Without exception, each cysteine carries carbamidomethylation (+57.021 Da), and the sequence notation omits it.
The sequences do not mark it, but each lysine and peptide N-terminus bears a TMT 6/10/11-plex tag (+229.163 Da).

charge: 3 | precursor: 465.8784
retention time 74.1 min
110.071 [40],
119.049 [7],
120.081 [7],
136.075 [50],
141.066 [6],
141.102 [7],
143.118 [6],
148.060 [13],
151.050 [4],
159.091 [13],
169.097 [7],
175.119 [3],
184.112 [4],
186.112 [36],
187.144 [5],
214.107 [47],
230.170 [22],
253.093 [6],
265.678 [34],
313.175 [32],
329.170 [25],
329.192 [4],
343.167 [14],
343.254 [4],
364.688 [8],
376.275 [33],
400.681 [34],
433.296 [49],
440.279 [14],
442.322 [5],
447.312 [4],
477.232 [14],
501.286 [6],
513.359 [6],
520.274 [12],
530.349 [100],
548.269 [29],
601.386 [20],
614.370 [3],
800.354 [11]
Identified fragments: 110.07 -> H immonium | 136.08 -> Y immonium | 148.06 -> y1 | 159.09 -> W immonium | 230.17 -> cleaved tag | 343.17 -> b4^2+ | 400.68 -> b5^2+ | 477.23 -> b2 | 520.27 -> a3 | 548.27 -> b3 | 800.35 -> b5
Call: SCAHDWVYE (confidence 98%)
Calculated mass: 1394.6128 Da | Precursor error: +0.4 ppm | Explained intensity: 34% | Cleavages seen: 5 of 8 | Measured neutral mass: 1394.613 Da

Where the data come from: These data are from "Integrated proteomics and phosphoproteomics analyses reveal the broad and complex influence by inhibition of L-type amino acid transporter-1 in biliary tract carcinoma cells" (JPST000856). Sample: Homo sapiens. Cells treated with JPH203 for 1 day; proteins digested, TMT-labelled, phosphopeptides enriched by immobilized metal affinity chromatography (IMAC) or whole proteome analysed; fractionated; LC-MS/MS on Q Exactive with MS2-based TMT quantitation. Sample details: strain: KKU-100; material: biliary tract cancer cells; extract: whole proteome. Protease: trypsin. The instrument was Q Exactive.